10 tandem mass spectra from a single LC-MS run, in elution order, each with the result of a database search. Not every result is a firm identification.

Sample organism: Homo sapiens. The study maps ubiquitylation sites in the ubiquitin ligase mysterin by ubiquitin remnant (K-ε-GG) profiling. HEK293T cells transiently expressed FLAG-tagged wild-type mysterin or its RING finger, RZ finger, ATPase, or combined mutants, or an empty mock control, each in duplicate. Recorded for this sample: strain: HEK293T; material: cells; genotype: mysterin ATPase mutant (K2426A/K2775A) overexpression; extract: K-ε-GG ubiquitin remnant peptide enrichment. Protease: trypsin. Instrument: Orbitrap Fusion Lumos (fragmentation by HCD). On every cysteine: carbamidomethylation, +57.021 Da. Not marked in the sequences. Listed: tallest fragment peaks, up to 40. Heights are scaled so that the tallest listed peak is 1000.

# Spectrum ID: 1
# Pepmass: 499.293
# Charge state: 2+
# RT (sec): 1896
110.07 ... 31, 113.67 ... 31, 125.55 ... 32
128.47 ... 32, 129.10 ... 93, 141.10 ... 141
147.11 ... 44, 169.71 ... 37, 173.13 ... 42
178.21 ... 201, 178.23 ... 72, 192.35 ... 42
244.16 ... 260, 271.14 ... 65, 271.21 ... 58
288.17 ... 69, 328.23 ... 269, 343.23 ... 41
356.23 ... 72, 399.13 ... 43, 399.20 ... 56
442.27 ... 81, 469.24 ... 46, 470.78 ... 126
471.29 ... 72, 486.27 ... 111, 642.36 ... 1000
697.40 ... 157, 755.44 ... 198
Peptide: K(+114.04)IGVNQPK
P(correct): 0.99
PTMs: a diglycine remnant of ubiquitin on K1 | Formula: C43H76N14O13
What each peak is:
y1: 147.11
y2: 244.16
y4: 486.27
y6: 642.36
y7: 755.44
b2: 356.23
y1-H2O: 129.10
y4-NH3: 469.24
a2: 328.23
internal GVN: 271.14
internal GVNQ: 399.20

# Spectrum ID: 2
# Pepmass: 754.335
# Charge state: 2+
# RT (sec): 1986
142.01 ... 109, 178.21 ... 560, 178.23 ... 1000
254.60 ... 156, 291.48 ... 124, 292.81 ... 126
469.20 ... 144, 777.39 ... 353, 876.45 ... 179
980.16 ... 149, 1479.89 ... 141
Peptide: SDADENVSASDK(+114.04)R
P(correct): 0.60
Other candidates: something unlisted (0.40)
What each peak is:
y6: 777.39
y7: 876.45

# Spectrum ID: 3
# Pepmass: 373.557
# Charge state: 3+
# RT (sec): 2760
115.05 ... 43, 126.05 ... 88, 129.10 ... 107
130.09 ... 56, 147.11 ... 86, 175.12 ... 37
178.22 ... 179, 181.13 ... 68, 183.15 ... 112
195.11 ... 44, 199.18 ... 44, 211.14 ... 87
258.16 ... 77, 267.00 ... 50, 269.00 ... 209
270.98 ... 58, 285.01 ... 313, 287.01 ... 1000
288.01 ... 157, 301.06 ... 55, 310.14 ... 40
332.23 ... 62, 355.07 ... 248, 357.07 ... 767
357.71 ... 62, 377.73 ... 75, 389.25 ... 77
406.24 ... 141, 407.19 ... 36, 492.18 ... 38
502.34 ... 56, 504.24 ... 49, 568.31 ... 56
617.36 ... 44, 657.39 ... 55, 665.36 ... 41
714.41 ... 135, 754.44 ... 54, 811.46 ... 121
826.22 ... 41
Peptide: LPPPPDIK(+114.04)K
P(correct): 0.99
PTMs: a diglycine remnant of ubiquitin on K8 | Formula: C52H87N13O14
What each peak is:
y1: 147.11
y2: 389.25
y3: 502.34
y4: 617.36
y5: 714.41
y5(2+): 357.71
y6: 811.46
y6(2+): 406.24
b2: 211.14
y1-H2O: 129.10
y1-NH3: 130.09
a2: 183.15

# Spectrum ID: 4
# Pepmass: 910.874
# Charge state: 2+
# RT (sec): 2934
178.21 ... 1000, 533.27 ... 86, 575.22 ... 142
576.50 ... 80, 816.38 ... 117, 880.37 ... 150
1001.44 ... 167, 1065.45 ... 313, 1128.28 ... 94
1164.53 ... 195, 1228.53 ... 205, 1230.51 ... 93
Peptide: GGGGSGGYYGQGGM(+15.99)SGGGWR
P(correct): 0.60
Other candidates: something unlisted (0.40)
What each peak is:
y9: 880.37
y11: 1065.45
y12: 1228.53
y9-CH4SO: 816.38
b8-H2O: 575.22

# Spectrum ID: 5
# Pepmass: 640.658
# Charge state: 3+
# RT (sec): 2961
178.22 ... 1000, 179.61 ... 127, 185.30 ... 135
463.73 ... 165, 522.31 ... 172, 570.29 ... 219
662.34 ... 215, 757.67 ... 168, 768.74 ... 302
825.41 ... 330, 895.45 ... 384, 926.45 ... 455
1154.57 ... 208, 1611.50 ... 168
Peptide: MNRPAPVEVTYK(+114.04)NMR
P(correct): 0.90
PTMs: a diglycine remnant of ubiquitin on K12 | Formula: C81H134N26O24S2
What each peak is:
y4: 662.34
y5: 825.41
y6: 926.45
y6(2+): 463.73
y8: 1154.57
b5: 570.29
b8: 895.45

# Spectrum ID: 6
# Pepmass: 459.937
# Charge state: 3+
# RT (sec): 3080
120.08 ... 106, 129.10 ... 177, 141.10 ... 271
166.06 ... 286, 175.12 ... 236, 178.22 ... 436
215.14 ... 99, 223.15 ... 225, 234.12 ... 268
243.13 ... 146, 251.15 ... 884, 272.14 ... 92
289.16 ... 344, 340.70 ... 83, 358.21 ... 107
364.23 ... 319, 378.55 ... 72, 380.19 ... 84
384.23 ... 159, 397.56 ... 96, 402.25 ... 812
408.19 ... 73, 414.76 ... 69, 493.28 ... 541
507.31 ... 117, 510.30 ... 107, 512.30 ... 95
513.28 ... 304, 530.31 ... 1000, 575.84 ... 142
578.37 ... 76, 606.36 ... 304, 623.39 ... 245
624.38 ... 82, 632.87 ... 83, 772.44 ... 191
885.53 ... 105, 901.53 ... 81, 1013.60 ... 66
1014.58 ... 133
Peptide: IHLEIK(+114.04)QLNR
P(correct): 0.99
PTMs: a diglycine remnant of ubiquitin on K6 | Formula: C60H104N20O17
What each peak is:
y1: 175.12
y2: 289.16
y3: 402.25
y4: 530.31
y5: 772.44
y6: 885.53
y7: 1014.58
y9(2+): 632.87
b2: 251.15
b3: 364.23
b4: 493.28
b5: 606.36
y2-NH3: 272.14
y4-H2O: 512.30
y4-NH3: 513.28
a2: 223.15
a5: 578.37
internal LE-CO: 215.14
internal LE: 243.13

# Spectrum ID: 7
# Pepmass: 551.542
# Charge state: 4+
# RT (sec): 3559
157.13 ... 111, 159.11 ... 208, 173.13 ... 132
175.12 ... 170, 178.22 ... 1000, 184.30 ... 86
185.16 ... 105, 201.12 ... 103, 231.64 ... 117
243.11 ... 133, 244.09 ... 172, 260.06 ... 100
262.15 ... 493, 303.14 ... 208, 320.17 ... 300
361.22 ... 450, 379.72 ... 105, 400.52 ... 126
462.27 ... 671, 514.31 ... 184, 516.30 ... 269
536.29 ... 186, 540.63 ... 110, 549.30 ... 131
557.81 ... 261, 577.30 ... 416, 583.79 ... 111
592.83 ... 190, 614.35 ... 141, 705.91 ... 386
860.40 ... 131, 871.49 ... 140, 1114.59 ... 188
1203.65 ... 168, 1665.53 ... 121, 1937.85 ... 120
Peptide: YRPVK(+114.04)LNEIVGNEDTVSR
P(correct): 0.99
PTMs: a diglycine remnant of ubiquitin on K5 | Formula: C94H155N29O32
What each peak is:
y1: 175.12
y2: 262.15
y3: 361.22
y4: 462.27
y4(2+): 231.64
y5: 577.30
b2: 320.17
b4: 516.30
b5(2+): 379.72
b8: 1114.59
b8(2+): 557.81
b9(2+): 614.35
b2-NH3: 303.14
b8-NH3(2+): 549.30
internal TV-CO: 173.13
internal TV: 201.12
internal NE: 244.09

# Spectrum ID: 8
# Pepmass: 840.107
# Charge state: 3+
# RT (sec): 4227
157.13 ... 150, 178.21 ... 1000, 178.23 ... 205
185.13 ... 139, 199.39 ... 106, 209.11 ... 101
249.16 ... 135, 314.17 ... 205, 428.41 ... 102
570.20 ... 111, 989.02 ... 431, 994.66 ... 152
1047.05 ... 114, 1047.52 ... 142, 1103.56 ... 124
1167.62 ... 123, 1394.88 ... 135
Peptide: ALELDPDNETYK(+114.04)SNLKIAELK
P(correct): 0.30
Other candidates: ALELDPDNETYKSNLK(+114.04)IAELK (0.25); something unlisted (0.45)
What each peak is for the first candidate:
y16(2+): 989.02
y19(2+): 1167.62
b2: 185.13
b3: 314.17
a2: 157.13

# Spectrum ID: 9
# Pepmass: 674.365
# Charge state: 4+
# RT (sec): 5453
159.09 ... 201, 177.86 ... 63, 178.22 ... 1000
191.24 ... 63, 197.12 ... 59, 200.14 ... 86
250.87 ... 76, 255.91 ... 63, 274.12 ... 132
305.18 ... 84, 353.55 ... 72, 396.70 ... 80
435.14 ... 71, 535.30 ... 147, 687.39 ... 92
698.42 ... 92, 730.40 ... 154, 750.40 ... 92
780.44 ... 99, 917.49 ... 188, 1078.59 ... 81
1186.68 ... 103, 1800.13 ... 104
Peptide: VAHNILSGASWVSWGLVK(+114.04)GAEITGK
P(correct): 0.60
Other candidates: something unlisted (0.40)
What each peak is:
y3: 305.18
y11: 1186.68
y13(2+): 730.40
b5: 535.30
Imm-W: 159.09

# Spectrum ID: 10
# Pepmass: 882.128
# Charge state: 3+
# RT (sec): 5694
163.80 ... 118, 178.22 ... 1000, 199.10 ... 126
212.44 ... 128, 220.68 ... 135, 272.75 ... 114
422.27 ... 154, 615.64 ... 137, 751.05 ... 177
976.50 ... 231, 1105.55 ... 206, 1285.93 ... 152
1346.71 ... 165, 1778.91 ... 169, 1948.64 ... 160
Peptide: EDQLGLSLLSLEQLESEETLK(+114.04)R
P(correct): 0.60
Other candidates: something unlisted (0.40)
What each peak is:
y7: 976.50
y8: 1105.55
y10: 1346.71